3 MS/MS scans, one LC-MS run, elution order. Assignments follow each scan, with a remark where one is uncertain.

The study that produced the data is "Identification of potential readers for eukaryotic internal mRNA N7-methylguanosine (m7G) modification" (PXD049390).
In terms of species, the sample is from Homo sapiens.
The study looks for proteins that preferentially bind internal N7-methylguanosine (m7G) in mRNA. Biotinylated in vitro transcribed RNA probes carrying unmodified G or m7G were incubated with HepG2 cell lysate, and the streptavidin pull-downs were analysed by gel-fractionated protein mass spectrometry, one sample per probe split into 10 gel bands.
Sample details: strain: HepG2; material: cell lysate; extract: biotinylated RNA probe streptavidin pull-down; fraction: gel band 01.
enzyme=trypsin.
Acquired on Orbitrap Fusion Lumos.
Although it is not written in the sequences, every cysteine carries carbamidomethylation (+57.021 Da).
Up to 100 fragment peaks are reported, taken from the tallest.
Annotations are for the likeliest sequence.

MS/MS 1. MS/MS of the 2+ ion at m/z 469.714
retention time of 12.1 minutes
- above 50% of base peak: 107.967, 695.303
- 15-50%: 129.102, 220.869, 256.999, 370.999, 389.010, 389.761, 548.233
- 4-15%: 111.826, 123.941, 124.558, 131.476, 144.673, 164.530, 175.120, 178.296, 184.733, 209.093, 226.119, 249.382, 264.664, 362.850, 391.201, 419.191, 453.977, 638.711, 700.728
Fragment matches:
175.12 → y1
419.19 → y3
548.23 → y4
695.30 → y5
391.20 → b3
226.12 → b2-18
Suggested sequence: DKFEEDR (75%); alternatively another sequence or form (25%)

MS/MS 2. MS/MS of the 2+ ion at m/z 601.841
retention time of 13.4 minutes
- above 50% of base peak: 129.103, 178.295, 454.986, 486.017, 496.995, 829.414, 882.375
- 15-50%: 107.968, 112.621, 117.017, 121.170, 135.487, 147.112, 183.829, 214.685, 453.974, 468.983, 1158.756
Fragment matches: -
Suggested sequence: unassigned

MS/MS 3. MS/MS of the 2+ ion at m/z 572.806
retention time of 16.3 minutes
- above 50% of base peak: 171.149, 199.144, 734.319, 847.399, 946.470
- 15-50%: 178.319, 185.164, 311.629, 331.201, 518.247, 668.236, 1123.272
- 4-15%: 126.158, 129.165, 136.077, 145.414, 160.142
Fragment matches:
331.20 → y3
734.32 → y6
847.40 → y7
946.47 → y8
199.14 → b2
171.15 → a2
Suggested sequence: VVVLNCEPSK (90%)